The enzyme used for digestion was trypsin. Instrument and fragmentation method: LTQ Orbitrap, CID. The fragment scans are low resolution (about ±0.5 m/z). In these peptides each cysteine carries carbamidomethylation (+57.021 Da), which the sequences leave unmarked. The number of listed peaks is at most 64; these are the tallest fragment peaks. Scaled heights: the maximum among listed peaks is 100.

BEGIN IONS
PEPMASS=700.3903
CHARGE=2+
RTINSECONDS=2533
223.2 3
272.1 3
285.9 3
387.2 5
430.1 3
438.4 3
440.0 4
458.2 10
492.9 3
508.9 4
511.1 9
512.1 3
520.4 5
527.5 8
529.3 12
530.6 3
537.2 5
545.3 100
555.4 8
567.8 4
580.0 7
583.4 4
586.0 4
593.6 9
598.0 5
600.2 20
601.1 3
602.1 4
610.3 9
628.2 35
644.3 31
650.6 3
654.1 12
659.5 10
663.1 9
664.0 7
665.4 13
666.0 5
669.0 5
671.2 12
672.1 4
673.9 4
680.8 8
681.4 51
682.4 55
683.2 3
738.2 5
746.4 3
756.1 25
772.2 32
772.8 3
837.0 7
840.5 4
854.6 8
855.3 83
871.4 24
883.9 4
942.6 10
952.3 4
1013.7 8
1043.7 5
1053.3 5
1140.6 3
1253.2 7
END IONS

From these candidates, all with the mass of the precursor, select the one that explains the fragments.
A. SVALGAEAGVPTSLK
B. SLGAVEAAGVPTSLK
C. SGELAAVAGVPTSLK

Answer: C
Count of matched b and y ions: 10 for A, 11 for B and 15 for C.

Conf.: 0.99
Fragment ions:
- 545.3: y5
- 644.3: y6
- 772.2: y8
- 871.4: y9
- 942.6: y10
- 1013.7: y11
- 387.2: b4
- 458.2: b5
- 529.3: b6
- 628.2: b7
- 756.1: b9
- 855.3: b10
- 952.3: b11
- 1053.3: b12
- 1140.6: b13
- 440.0: b5-H2O
- 511.1: b6-H2O
- 610.3: b7-H2O
- 738.2: b9-H2O
- 600.2: a7
- 671.2: a8
- 512.1: b6-H2O isotope